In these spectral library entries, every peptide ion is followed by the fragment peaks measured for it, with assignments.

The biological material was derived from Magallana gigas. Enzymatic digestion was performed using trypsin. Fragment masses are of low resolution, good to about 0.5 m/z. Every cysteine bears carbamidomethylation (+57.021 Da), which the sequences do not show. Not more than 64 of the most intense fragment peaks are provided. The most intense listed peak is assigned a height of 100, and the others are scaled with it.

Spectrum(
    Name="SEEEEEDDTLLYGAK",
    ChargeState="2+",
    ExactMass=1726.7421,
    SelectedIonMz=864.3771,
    mz_array=np.array([275.22,346.18,438.28,439.24,457.34,475.20,551.33,552.25,568.28,586.24,604.26,664.51,665.54,715.28,719.02,733.31,738.51,747.20,756.47,757.49,765.44,766.60,826.46,829.10,832.30,837.08,846.54,847.60,848.34,849.30,851.75,855.25,855.92,880.43,881.47,910.53,930.21,963.37,995.47,996.42,1056.45,1064.36,1117.61,1124.53,1125.58,1159.36,1160.29,1177.37,1178.45,1253.59,1254.65,1272.54,1273.47,1290.53,1291.64,1382.64,1383.67,1435.50,1436.70,1453.58,1454.56,1511.78,1581.60,1582.65]),
    intensity_array=np.array([24.1,9.0,69.3,13.4,9.8,14.2,62.8,10.6,9.6,12.9,21.1,22.9,12.5,13.3,38.6,24.0,10.9,8.4,39.3,11.6,28.1,16.9,10.7,36.4,25.1,9.2,49.2,11.5,23.5,12.6,9.4,32.0,18.7,32.6,14.2,8.8,9.0,18.9,80.2,30.8,8.4,18.1,10.3,100.0,49.4,17.5,9.0,32.1,16.2,50.0,27.5,18.1,8.3,30.8,13.7,30.8,15.1,15.4,20.6,42.3,24.6,16.0,9.4,9.6]),
    label=["y(3)","b(3)","y(4)","y(4) iso1","","b(4)","y(5)","y(5) iso1","","b(5)-H2O","b(5)","y(6)","y(6) iso1","b(6)-H2O","","b(6)","","","y(13)²⁺","","y(7)","y(7) iso1","","","","","","","b(7)","b(7) iso1","","prec-H2O²⁺","","y(8)","y(8) iso1","","","b(8)","y(9)","y(9) iso1","","b(9)","","y(10)","y(10) iso1","b(10)-H2O","b(10)-H2O iso1","b(10)","b(10) iso1","y(11)","y(11) iso1","b(11)-H2O","b(11)-H2O iso1","b(11)","b(11) iso1","y(12)","y(12) iso1","b(12)-H2O","","b(12)","b(12) iso1","y(13)","b(14)","b(14) iso1"]
)
Estimated confidence: secure

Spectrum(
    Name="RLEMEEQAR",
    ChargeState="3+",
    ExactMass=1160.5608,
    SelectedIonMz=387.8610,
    mz_array=np.array([175.19,176.19,200.28,201.18,215.22,228.23,229.21,242.27,243.24,246.31,252.24,300.33,310.55,316.62,321.91,330.39,351.53,352.45,358.41,359.29,362.64,364.45,365.55,369.54,370.40,371.45,372.52,373.49,374.36,375.83,378.61,379.41,381.26,382.07,397.52,399.36,435.56,458.70,464.01,470.00,474.19,479.03,479.95,487.61,488.51,498.53,501.39,503.32,507.89,514.35,528.46,530.34,531.35,532.29,544.35,546.32,547.36,560.35,614.38,631.39,632.37,659.37,660.38,661.40]),
    intensity_array=np.array([35.9,8.9,9.5,6.2,6.2,9.7,8.4,6.4,11.2,10.1,5.9,6.3,6.1,9.4,9.6,30.2,6.5,6.9,8.4,6.1,6.2,6.5,5.8,35.6,31.0,32.1,9.5,7.2,29.2,73.7,100.0,43.8,37.2,19.2,6.7,22.3,9.6,13.2,19.8,8.8,6.4,35.9,11.7,7.3,13.1,10.1,9.2,30.3,15.0,7.8,11.7,25.1,17.8,8.2,6.7,19.4,31.8,6.0,6.2,5.8,7.7,11.3,6.0,13.5]),
    label=["y(1)","","b(3)²⁺","","","y(2)-H2O","","a(2)","","y(2)","","","","y(5)²⁺","","b(5)²⁺","","","","","","","","","","a(3)","","","y(3)","","","","","","","b(3)","","b(7)²⁺","","","","","","","","","","y(4) or y(8)²⁺","","","","b(4)","","","","","","","y(5)-H2O","","y(5)","b(5)","b(5) iso1",""]
)
Estimated confidence: secure